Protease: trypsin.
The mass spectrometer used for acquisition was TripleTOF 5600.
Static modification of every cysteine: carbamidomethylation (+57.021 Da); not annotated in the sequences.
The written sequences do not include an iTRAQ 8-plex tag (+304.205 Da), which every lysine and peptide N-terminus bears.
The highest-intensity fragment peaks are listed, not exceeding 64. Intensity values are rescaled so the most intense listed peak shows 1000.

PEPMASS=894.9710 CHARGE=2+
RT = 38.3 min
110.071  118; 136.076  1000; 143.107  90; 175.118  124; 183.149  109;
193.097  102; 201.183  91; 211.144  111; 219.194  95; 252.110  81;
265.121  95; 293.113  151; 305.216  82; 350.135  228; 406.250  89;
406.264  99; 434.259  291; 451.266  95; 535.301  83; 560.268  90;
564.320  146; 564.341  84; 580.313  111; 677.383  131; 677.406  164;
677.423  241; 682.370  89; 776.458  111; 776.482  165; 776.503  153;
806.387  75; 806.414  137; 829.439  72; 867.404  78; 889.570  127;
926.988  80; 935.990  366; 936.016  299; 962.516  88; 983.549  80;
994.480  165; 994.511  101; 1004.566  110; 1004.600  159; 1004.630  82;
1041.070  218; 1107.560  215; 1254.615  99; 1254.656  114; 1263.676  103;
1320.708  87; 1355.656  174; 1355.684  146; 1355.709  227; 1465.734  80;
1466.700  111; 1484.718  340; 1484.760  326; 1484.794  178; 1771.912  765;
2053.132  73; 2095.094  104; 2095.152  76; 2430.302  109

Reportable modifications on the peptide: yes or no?
No, nothing to report.

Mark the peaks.
175.118  y_1 +R
451.266  y_3 +LY
580.313  y_4 +E
806.414  y_6 +PE
994.480  y_8 +TS
1107.560  y_9 +L
1254.656  y_10 +F
1355.684  y_11 +T
434.259  b_1 +E
535.301  b_2 +T
682.370  b_3 +F
983.549  b_6 +LTS
406.264  a_1
136.076  imm(Y)

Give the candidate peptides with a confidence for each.
1. ETFLTSPEELYR: 0.99